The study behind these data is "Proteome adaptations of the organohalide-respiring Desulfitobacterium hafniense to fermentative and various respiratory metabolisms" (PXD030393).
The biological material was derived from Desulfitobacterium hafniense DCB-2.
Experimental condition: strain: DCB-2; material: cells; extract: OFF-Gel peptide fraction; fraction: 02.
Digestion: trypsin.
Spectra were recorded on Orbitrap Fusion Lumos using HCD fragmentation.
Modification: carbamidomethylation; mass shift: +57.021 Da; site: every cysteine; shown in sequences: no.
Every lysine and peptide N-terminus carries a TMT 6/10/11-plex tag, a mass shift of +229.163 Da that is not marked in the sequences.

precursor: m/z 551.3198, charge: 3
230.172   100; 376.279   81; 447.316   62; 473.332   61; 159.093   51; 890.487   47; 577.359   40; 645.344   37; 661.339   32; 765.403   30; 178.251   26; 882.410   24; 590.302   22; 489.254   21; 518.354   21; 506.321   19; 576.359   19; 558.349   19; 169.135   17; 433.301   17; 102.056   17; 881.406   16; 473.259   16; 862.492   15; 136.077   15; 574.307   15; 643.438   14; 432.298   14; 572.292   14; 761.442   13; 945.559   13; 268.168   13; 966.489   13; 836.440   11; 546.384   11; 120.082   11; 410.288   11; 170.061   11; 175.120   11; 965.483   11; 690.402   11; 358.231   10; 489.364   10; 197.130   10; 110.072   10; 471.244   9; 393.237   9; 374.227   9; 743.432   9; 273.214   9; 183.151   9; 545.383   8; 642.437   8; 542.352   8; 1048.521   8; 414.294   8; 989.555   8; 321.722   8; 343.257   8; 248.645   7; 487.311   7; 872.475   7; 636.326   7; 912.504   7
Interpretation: YLGSDAETLPK, near certain, 99%
Mods: only the fixed ones; Chemical formula: C69[13C]8H124N14[15N]2O23; Taxon: Desulfitobacterium hafniense; Precursor neutral mass: 1650.938 Da
Matched peaks: 376.279 -> y(1), 473.332 -> y(2), 393.237 -> b(1), 506.321 -> b(2), 765.403 -> b(5), 836.440 -> b(6), 965.483 -> b(7), 1048.521 -> b(8)-H2O, 102.056 -> immonium E, 136.077 -> immonium Y, 230.172 -> intact tag